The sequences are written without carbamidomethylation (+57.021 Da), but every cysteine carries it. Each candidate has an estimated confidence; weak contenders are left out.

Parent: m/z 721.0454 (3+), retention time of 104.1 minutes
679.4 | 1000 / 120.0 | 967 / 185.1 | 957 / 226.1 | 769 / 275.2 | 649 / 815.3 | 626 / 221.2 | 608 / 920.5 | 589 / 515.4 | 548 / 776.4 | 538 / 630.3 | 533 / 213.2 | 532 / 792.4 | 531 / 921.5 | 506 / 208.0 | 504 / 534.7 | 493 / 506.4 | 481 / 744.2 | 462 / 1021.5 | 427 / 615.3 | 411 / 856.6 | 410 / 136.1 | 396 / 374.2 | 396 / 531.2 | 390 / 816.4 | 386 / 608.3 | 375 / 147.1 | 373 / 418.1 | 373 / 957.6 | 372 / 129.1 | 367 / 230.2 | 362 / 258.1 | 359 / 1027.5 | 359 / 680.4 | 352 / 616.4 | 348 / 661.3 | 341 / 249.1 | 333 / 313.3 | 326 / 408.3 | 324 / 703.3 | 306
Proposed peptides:
1) VLPCCIVGGALTGAISM(ox)AVGAK	90%
Modified residues: oxidation on M17
Calculated mass: 2160.1105 Da
Precursor error: +1.8 ppm
Share of listed intensity explained: 39%
Cleavages seen: 10 of 21
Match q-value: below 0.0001
Order taken from the database: V1-L2, P3-C5, I6-A10, G13-A14, S16-A18, G20-A21
Ions assigned:
129.1,y1-H2O
147.1,y1
185.1,a2
213.2,b2
275.2,y3
374.2,y4
630.3,b5
679.4,y7
680.4,y7 iso1
776.4,b16-H2O 2+
792.4,y8
920.5,y10
1021.5,y11
1027.5,b10

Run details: The sample was sourced from Salmonella phage SPN3US. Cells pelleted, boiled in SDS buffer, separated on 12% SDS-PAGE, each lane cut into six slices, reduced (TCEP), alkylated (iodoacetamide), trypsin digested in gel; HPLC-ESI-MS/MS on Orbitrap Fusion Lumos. Experimental condition: material: cells; medium: M9CA medium with glucose. Protease: trypsin. The instrument was Orbitrap Fusion Lumos. Expect fragment mass errors of up to 0.5 m/z.